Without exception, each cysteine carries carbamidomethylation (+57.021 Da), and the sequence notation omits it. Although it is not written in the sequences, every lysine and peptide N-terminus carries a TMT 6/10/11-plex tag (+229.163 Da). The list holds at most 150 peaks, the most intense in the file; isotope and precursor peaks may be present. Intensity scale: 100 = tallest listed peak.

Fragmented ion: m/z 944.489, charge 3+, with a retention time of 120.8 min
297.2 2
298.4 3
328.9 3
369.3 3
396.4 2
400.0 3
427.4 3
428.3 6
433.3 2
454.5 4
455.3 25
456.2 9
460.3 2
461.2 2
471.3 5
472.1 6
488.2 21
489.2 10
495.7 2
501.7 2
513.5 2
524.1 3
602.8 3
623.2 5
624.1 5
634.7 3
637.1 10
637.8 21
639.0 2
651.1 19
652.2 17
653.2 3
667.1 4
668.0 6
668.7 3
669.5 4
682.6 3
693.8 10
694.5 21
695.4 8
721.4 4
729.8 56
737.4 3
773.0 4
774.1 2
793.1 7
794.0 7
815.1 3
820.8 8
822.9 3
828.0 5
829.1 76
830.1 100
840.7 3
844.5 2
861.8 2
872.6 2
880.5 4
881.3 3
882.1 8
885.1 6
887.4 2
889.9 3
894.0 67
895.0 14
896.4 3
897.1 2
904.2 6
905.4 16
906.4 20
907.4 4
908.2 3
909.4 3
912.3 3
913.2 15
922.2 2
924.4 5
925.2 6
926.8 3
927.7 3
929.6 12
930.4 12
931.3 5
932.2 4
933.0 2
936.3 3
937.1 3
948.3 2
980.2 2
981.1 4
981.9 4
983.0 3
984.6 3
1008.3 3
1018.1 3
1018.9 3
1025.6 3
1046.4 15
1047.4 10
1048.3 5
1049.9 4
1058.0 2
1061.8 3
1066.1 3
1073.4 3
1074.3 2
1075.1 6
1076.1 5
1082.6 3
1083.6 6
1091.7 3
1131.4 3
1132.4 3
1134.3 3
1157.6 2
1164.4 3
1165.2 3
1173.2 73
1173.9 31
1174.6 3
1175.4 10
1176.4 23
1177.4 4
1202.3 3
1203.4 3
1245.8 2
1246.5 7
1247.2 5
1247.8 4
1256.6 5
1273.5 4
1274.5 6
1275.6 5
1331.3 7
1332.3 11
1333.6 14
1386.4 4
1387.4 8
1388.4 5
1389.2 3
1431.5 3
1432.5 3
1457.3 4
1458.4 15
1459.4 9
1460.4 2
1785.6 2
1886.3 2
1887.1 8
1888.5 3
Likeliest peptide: GPAPAGGPAPAEALAQAEVPAQYPSER
Est. probability: 0.90
Next best: none
Molecular formula: C122[13C]4H196N33[15N]O40 | Cleavages seen: 13 of 26 | From protein: Nischarin (Nisch, Q80TM9) | Taxon: Mus musculus | Stretches of unproven order: G1-A3, P4-A5, P8-A9, P10-A11, E12-A13, V19-Q22, P24-R27
Assignments:
  829.1 b_17 2+
  729.8 b_15 2+
  455.3 b_3
  637.8 b_13 2+
  488.2 y_4
  906.4 y_17-H2O 2+
  651.1 y_5
  905.4 b_9
  1046.4 y_9
  693.8 b_14 2+
  1047.4 y_9 isotope
  1175.4 y_10
  456.2 b_3 isotope
  1246.5 y_11
  623.2 b_5
  1273.5 b_13
  737.4 b_7
  1073.4 b_11
  1074.3 b_11 isotope

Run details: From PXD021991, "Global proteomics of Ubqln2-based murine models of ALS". Organisms in this study: Homo sapiens and Mus musculus. Sample details: material: hippocampus; tmt channels: Ubqln2 knockout and wild type littermates mixed; method: TMT10-plex SPS-MS3, Orbitrap Fusion; fraction: 9. The proteins underwent trypsin digestion. Peptides were fragmented with CID. Fragment masses are of low resolution, good to about 0.5 m/z.